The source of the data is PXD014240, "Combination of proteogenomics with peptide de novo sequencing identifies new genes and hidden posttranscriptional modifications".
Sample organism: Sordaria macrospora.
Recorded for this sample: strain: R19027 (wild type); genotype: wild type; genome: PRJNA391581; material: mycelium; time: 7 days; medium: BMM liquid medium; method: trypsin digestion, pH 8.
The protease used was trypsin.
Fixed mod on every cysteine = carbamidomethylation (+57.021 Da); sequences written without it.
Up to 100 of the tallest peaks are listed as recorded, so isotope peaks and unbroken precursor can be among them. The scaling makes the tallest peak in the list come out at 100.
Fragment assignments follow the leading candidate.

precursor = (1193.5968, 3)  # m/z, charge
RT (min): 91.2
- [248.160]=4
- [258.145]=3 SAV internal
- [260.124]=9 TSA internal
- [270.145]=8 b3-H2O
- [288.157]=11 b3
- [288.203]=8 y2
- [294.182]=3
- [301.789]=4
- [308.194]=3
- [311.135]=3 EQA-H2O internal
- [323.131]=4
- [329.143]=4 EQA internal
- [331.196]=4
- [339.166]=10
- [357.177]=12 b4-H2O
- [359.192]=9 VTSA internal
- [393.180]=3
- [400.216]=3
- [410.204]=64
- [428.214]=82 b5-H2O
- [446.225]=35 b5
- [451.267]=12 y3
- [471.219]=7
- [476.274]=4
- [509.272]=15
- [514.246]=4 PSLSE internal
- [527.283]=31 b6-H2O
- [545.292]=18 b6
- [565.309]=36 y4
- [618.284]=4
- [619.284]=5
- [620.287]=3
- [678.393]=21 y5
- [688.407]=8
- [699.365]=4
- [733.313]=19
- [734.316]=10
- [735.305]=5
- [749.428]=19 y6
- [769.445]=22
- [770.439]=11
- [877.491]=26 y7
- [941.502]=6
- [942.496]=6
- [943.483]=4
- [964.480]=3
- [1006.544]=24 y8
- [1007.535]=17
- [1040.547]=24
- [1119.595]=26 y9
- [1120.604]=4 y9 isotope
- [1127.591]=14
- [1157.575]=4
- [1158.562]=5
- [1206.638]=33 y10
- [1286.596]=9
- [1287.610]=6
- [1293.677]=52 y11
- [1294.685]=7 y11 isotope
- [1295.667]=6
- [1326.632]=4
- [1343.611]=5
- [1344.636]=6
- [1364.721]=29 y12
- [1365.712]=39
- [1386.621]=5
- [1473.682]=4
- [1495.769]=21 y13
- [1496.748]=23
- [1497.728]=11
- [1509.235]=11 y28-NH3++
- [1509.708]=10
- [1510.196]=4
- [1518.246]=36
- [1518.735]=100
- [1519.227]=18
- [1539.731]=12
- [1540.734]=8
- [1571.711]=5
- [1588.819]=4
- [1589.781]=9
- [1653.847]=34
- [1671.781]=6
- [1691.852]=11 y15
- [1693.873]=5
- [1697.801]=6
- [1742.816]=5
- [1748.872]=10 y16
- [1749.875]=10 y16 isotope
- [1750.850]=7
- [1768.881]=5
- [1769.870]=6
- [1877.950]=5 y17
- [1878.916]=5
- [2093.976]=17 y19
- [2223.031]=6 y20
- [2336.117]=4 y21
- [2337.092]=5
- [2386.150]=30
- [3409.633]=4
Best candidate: SVTSAVPSLSEGKLESEEGPVMASSLEQAINYLR
Match confidence: secure, 99%
PTMs: none
Formula: C153H252N40O56S
Cleavages seen: 21 of 33
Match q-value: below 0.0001
Organism: Sordaria macrospora